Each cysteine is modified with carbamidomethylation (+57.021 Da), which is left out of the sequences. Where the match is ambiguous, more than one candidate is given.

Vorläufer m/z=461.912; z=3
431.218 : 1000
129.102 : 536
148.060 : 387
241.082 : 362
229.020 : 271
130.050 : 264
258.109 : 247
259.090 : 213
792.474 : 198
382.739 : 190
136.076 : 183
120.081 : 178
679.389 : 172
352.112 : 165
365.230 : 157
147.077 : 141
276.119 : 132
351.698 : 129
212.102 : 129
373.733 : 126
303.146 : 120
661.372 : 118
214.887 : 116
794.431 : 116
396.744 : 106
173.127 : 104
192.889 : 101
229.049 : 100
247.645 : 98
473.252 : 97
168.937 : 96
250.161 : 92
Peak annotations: 130.050 y1-H2O, 148.060 y1, 258.109 y2-H2O, 259.090 y2-NH3, 276.119 y2, 365.230 b3, 396.744 b7^2, 661.372 b6-H2O, 679.389 b6, 792.474 b7
Candidate: KHVVQSISTQQE
Estimated probability: 90%
Modified residues: none
Formula: C58H98N18O21
Intensity explained: 31%
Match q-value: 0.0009
Species: Homo sapiens
Observed mass: 1382.714 Da

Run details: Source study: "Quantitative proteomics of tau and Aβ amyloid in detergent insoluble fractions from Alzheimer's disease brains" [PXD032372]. Sample origin: Homo sapiens. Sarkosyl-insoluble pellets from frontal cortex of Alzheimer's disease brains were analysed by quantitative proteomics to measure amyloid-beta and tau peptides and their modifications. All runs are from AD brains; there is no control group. Conditions of this sample: material: frontal cortex; clinical group: Alzheimer's disease. Proteins were proteolysed with Lys-N. Fragmentation was carried out by HCD, with Orbitrap Eclipse as the instrument.